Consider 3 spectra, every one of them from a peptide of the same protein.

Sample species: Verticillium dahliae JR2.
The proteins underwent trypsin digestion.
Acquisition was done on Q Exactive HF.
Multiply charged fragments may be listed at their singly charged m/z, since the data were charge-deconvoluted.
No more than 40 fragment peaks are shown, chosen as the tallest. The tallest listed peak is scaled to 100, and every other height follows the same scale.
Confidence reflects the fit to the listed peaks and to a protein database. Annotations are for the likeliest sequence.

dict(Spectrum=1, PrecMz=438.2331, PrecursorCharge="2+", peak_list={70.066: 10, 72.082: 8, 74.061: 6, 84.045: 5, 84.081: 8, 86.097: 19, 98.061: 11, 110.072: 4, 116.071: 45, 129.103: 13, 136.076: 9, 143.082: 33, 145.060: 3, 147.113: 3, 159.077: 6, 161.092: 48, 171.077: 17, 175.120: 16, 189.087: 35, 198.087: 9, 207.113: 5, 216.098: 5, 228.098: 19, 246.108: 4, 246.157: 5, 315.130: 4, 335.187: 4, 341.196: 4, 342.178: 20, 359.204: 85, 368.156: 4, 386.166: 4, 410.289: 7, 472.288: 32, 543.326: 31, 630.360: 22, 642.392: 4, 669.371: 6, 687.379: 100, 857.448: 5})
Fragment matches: y1 = 175.120, y3 = 359.204, y4 = 472.288, y5 = 543.326, y6 = 630.360, y7 = 687.379, b2 = 189.087, b3 = 246.108, y3-18 = 341.196, y3-17 = 342.178, y7-18 = 669.371, y7-18(2+) = 335.187, b2-18 = 171.077, b3-18 = 228.098, b4-18 = 315.130, b5-18 = 386.166, a2 = 161.092, int GS = 145.060, int TG = 159.077, int GSA-18 = 198.087, int GSA = 216.098, Imm-P = 70.066, Imm-T = 74.061, Imm-L/I = 86.097
Putative peptide: STGSALPSR 99%

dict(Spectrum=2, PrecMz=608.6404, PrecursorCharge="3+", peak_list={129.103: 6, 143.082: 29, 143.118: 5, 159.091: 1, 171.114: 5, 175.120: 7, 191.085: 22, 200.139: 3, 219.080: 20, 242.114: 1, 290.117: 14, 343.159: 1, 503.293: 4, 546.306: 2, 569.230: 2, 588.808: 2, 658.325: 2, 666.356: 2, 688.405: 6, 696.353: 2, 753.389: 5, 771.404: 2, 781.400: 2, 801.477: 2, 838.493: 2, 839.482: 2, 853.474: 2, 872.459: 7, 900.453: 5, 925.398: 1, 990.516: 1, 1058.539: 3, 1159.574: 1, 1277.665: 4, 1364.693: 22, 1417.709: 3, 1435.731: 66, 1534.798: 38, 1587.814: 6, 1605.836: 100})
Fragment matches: y1 = 175.120, y4 = 546.306, y9(2+) = 588.808, y10 = 1277.665, y11 = 1364.693, y12 = 1435.731, y13 = 1534.798, y14 = 1605.836, b2 = 219.080, b3 = 290.117, y5-17 = 658.325, y6-17 = 771.404, y7-17 = 872.459, y8-17 = 1058.539, y12-18 = 1417.709, y14-18 = 1587.814, a2 = 191.085, int AV-28 = 143.118, int AV = 171.114, Imm-W = 159.091
Putative peptide: SMAVASTTWTIENTRR 99%

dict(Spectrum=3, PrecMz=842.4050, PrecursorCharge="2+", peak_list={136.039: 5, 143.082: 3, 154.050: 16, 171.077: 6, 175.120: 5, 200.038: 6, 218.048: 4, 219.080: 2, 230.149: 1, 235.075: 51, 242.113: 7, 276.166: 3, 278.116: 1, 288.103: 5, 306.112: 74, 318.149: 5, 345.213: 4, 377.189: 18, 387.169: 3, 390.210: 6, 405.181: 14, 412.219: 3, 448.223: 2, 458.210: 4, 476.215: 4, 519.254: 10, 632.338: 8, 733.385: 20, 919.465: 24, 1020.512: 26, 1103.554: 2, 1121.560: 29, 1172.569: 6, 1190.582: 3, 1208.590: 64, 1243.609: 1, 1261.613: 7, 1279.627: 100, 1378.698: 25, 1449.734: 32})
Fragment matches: y1 = 175.120, y2 = 276.166, y3 = 390.210, y4 = 519.254, y5 = 632.338, y6 = 733.385, y7 = 919.465, y8 = 1020.512, y9 = 1121.560, y10 = 1208.590, y11 = 1279.627, y12 = 1378.698, y13 = 1449.734, b2 = 235.075, b3 = 306.112, b4 = 405.181, b5 = 476.215, y9-18 = 1103.554, y10-18 = 1190.582, y11-18 = 1261.613, b2-64 = 171.077, b3-64 = 242.113, b3-18 = 288.103, b4-18 = 387.169, b5-64 = 412.219, b5-18 = 458.210, a3 = 278.116, a5 = 448.223, int M[+15.9949]A = 219.080, int M[+15.9949]AV = 318.149
Putative peptide: SM[+15.9949]AVASTTWTIENTR 99%

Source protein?
Small secreted protein (BJF96_g6691, A0A2J8D9Z8).

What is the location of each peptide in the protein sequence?
SMAVASTTWTIENTR (27-41), SMAVASTTWTIENTRR (27-42), STGSALPSR (70-78).

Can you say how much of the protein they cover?
Sequence coverage: 25/146 residues, 17%.